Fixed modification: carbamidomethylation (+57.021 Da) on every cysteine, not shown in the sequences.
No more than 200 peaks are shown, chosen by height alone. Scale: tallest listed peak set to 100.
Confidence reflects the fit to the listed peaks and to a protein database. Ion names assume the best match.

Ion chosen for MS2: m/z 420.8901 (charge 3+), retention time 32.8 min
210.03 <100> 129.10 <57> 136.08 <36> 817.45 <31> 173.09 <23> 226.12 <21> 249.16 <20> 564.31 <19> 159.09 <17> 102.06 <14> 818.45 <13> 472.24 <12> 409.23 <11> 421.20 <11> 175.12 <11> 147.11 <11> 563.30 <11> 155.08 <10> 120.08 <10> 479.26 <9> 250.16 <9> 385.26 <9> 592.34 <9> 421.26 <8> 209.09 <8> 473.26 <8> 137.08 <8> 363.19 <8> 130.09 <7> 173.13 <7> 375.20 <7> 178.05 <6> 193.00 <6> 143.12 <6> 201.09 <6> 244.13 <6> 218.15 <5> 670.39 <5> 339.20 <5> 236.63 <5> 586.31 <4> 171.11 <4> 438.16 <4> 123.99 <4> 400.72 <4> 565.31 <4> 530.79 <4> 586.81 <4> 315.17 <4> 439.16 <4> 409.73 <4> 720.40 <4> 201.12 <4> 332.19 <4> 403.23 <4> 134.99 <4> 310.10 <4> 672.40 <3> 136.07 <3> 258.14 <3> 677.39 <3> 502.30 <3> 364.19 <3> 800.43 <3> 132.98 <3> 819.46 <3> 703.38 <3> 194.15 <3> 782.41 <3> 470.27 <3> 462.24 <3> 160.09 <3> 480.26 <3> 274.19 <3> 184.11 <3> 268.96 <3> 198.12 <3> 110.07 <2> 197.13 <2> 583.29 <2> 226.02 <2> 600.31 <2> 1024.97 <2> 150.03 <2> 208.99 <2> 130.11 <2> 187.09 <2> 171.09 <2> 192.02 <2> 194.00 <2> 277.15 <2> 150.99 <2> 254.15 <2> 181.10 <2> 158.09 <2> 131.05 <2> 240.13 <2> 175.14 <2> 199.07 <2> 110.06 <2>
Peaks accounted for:
147.11: y1 +K
218.15: y2 +A
332.19: y3 +N
479.26: y4 +F
240.13: y4 2+
592.34: y5 +L
720.40: y6 +Q
817.45: y7 +P
409.23: y7 2+
530.79: y9 2+ +DK
201.09: b2 +AE
782.41: b7
129.10: y1-H2O
130.09: y1-NH3
201.12: y2-NH3
315.17: y3-NH3
462.24: y4-NH3
703.38: y6-NH3
800.43: y7-NH3
400.72: y7-NH3 2+
586.31: y10-H2O 2+
173.09: a2
339.20: internal PQL
375.20: internal LFN
102.06: E immonium
120.08: F immonium
130.11: y1-H2O isotope
409.73: y7 2+ isotope
480.26: y4 isotope
586.81: y10-H2O 2+ isotope
818.45: y7 isotope
819.46: y7 2nd isotope
Peptide matches: {"AEDKPQLFNAK": 0.99}
PTMs: none | Formula: C56H89N15O18 | Theoretical neutral mass: 1259.6510 Da | Mass error: -2.0 ppm | Share of listed intensity explained: 36% | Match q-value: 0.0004 | Precursor neutral mass: 1259.648 Da

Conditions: The study's record names Mus musculus and Rattus norvegicus. The proteins had been digested by trypsin.